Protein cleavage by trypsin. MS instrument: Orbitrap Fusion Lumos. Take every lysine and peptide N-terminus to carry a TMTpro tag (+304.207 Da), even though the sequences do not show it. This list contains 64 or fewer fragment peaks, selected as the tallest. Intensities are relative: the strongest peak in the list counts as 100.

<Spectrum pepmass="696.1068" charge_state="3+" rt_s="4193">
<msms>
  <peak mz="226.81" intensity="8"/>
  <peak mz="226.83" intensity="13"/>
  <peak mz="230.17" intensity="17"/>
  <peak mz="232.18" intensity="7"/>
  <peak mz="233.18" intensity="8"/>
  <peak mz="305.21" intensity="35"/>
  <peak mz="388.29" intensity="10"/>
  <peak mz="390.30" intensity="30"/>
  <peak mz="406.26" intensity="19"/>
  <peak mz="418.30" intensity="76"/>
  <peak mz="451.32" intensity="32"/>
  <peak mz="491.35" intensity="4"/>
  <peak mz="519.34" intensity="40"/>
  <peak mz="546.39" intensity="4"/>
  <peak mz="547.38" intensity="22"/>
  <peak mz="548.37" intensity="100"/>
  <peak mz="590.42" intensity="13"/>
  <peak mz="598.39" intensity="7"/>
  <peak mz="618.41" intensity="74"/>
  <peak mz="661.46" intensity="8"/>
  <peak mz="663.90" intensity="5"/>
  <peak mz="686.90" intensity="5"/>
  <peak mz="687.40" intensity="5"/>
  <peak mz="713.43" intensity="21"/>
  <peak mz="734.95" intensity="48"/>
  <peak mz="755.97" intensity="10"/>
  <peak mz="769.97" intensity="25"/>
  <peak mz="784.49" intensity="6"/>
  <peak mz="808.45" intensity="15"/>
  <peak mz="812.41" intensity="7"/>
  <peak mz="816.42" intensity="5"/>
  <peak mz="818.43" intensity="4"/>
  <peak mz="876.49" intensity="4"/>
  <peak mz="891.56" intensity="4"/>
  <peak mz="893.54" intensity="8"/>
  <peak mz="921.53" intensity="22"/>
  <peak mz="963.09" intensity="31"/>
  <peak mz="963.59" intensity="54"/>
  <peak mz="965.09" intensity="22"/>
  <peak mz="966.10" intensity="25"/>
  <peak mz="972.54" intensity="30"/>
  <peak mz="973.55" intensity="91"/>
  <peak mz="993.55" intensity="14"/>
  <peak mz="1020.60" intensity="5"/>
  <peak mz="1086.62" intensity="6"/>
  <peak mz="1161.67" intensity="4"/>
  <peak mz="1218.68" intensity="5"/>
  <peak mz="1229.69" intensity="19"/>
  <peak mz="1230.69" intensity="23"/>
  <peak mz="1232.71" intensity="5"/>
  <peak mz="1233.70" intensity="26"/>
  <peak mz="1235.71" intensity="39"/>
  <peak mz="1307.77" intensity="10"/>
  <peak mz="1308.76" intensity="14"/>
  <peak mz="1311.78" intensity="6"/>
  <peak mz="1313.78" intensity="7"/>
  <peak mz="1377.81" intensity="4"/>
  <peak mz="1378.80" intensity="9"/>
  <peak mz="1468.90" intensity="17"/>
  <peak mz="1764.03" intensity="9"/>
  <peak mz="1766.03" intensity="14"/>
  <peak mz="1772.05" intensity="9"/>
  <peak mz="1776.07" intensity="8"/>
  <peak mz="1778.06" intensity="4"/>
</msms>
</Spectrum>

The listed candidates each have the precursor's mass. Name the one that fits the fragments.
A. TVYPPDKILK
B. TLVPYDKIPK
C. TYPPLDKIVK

The answer is B, TLVPYDKIPK. Matches among the b and y ions: 2 for A, 13 for B and 2 for C.

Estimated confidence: 0.99
Peak annotations: 305.21 [intact tag], 406.26 [b1], 451.32 [y1], 491.35 [a2], 519.34 [b2], 547.38 [y4(2+)], 548.37 [y2], 590.42 [a3], 618.41 [b3], 661.46 [y3], 713.43 [b7(2+)], 734.95 [y7(2+)], 769.97 [b8(2+)], 784.49 [y8(2+)], 808.45 [internal-PYDK], 921.53 [internal-PYDKI], 993.55 [b6], 1468.90 [y7]